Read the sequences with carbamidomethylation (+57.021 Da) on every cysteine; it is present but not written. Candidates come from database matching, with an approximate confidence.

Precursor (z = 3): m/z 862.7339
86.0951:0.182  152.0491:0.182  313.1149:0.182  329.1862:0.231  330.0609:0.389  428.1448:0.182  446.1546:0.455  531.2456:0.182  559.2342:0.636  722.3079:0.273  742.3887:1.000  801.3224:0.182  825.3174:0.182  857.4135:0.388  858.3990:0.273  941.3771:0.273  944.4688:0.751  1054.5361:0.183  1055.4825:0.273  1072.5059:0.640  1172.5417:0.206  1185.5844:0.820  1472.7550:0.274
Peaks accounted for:
ion	m/z
imm(L/I)	86.0951
b3-18	313.1149
b4-18	428.1448
b4	446.1546
b5	559.2342
b6	722.3079
y6	742.3887
y7	857.4135
y9-17	1055.4825
y9	1072.5059
y10	1185.5844
y13	1472.7550
Hits:
  DQSDIYNYDSSLLQSDYSGLFR 0.90
Theoretical neutral mass: 2585.1558 Da | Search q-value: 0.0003 | Organism: Escherichia coli | Observed mass: 2585.180 Da | Residues the ladder does not order: D1-D4, N7-D9, S10-L12, Q14-S15, Y17-R22

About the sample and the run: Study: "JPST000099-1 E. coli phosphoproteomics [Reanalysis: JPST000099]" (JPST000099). Organism(s): Escherichia coli. Recorded for this sample: extract: phosphopeptide enrichment. The proteins had been digested by trypsin. Spectra from TripleTOF 5600.